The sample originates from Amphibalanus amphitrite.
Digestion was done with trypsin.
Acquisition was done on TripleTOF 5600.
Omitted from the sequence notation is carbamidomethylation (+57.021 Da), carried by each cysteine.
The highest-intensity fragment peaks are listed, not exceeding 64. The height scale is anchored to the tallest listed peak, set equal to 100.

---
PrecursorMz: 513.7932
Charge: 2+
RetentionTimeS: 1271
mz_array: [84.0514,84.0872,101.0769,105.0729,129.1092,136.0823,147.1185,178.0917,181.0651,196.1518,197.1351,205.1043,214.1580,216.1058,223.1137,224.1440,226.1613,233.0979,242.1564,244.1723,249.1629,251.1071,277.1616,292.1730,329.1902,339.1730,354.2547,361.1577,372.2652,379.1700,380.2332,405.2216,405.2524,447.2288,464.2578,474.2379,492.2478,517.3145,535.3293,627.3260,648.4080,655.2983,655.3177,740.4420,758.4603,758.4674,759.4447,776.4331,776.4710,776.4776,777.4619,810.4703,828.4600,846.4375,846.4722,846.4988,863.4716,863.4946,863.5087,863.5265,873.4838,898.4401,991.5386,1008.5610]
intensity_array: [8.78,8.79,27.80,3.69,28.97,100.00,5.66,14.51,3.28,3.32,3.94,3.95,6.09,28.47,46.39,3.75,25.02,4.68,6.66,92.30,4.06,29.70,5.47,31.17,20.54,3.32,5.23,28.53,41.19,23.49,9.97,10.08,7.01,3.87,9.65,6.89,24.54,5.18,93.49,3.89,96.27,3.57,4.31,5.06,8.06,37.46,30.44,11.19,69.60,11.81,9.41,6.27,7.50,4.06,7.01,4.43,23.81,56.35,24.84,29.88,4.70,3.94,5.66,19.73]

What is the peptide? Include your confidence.
YSQLYKPK (secure, 99%)

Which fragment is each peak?
136.0823: a1, 648.4080: y5, 535.3293: y4, 244.1723: y2, 776.4710: y6, 863.4946: y7, 223.1137: a2, 372.2652: y3, 292.1730: int YK, 759.4447: y6-NH3, 251.1071: b2, 361.1577: b3-H2O, 226.1613: y2-H2O, 492.2478: b4, 863.4716: b7-NH3, 379.1700: b3, 329.1902: int SQL, 405.2216: int QLY, 380.2332: y6-NH3++, 464.2578: a4, 777.4619: y6 13C, 405.2524: int LYK, 846.4722: y7-NH3, 474.2379: b4-H2O, 242.1564: int QL, 214.1580: int QL-CO, 147.1185: y1, 277.1616: int LY, 354.2547: y3-H2O, 517.3145: y4-H2O, 233.0979: b2-H2O, 655.3177: b5, 249.1629: int LY-CO, 627.3260: a5

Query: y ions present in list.
y1, y2, y3, y4, y5, y6 and y7.